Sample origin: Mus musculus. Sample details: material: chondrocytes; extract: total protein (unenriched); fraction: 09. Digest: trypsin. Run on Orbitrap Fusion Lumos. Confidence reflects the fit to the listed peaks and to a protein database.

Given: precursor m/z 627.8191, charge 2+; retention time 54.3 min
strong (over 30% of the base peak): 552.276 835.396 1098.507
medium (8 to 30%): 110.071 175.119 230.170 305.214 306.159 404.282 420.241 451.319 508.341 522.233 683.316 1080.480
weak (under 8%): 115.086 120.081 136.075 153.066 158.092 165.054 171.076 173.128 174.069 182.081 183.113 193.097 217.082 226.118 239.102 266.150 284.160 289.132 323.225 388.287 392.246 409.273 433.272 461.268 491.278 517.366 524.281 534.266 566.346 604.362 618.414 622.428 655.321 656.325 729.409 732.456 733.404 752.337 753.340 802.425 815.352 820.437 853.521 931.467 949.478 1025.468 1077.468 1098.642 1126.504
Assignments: {"175.119": "y1", "306.159": "y2", "522.233": "y4", "835.396": "y7", "420.241": "b1", "491.278": "b2", "604.362": "b3", "733.404": "b4", "820.437": "b5", "949.478": "b6", "158.092": "y1-17", "289.132": "y2-17", "802.425": "b5-18", "931.467": "b6-18", "392.246": "a1", "305.214": "whole tag"}
Candidates, best first:
* (tmtpro)-DALESEMR (prob. 99%)
Molecular formula: C45[13C]7H88N12[15N]2O19S
Calculated monoisotopic mass: 1253.6246 Da
Observed mass: 1253.624 Da
Order not shown by the fragments: none